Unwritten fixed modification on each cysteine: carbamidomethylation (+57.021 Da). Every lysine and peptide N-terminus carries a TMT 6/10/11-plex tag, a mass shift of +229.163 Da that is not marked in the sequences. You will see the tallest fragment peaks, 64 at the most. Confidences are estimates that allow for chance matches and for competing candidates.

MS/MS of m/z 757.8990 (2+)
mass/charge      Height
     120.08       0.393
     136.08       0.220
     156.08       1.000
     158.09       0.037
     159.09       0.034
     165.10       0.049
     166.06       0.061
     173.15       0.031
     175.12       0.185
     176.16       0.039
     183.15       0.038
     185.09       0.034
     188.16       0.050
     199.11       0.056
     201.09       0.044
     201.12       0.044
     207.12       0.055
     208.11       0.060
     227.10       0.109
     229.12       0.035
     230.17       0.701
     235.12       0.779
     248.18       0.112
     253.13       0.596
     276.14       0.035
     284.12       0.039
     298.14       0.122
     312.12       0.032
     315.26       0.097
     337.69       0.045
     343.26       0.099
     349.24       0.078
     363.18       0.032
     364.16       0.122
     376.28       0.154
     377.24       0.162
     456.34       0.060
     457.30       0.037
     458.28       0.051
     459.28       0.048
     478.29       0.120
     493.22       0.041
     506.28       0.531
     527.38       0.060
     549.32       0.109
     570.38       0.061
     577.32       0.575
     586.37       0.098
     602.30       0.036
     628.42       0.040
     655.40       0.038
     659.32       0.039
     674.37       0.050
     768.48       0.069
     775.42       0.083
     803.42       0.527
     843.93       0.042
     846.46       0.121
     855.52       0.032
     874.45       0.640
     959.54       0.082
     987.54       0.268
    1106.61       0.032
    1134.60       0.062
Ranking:
- FEAPEALFQPH | almost certain, 99%
Monoisotopic mass: 1513.7768 Da
Error: +4.4 ppm
Intensity explained: 76%
Bonds covered: 10 of 10
Source protein: Actin-related protein 2 (Actr2, P61161)
Position in protein: 259-269
Specificity: one end was not made by the enzyme
Fragment ions: 156.08: y1, 253.13: y2, 377.24: b1, 506.28: b2, 577.32: b3, 674.37: b4, 803.42: b5, 874.45: b6, 987.54: b7, 1134.60: b8, 235.12: y2-H2O, 363.18: y3-H2O, 364.16: y3-NH3, 349.24: a1, 478.29: a2, 549.32: a3, 775.42: a5, 846.46: a6, 959.54: a7, 1106.61: a8, 199.11: internal PE-CO, 201.09: internal EA, 227.10: internal PE, 276.14: internal FQ, 298.14: internal EAP, 120.08: F immonium, 230.17: tag ion

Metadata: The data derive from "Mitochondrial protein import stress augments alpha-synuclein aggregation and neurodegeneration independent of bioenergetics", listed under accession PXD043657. The sample was prepared from Mus musculus. For digestion, trypsin was used. Source instrument: Orbitrap Fusion Lumos.